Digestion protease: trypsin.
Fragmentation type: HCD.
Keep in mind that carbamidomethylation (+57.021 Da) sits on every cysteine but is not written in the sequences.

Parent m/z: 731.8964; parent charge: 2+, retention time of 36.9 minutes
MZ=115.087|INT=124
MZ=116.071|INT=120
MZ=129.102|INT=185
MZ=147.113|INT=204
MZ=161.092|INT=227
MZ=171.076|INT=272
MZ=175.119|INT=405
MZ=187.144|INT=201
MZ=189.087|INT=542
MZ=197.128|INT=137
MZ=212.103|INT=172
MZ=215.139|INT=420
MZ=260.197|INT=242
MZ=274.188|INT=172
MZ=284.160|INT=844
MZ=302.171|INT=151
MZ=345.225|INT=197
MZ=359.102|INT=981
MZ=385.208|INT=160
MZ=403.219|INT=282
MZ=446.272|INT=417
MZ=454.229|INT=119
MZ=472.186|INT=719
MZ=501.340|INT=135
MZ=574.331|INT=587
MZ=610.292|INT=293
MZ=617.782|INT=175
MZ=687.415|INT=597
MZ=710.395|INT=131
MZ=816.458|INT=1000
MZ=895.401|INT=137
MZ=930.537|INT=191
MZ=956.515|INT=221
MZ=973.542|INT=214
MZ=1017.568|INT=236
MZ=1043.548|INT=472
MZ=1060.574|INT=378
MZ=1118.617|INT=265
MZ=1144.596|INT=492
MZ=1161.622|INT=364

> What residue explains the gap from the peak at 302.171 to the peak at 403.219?
That is a gap of 101.048, so it matches threonine (T) (residue mass 101.048).

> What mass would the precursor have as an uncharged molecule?
From (m/z − 1.00728) × 2 we get 1461.778 Da.

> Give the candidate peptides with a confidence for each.
STITSR[Deamidated]EIQTAVR
Conf.: probable, 90%

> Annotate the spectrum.
816.458 -> y7, 284.160 -> b3-H2O, 687.415 -> y6, 574.331 -> y5, 189.087 -> b2, 1144.596 -> y10-NH3, 1043.548 -> y9-NH3, 215.139 -> internal TI, 446.272 -> y4, 175.119 -> y1, 1060.574 -> y9, 1161.622 -> y10, 403.219 -> b4, 171.076 -> b2-H2O, 161.092 -> a2, 956.515 -> y8-NH3, 973.542 -> y8, 187.144 -> internal TI-CO, 345.225 -> y3, 274.188 -> y2, 385.208 -> b4-H2O, 302.171 -> b3, 197.128 -> internal TI-H2O

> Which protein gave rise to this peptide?
Histone H2B type 1-C/E/G (H2bc4, Q6ZWY9), residues 88 to 100 (other genes whose proteins hold it: 11).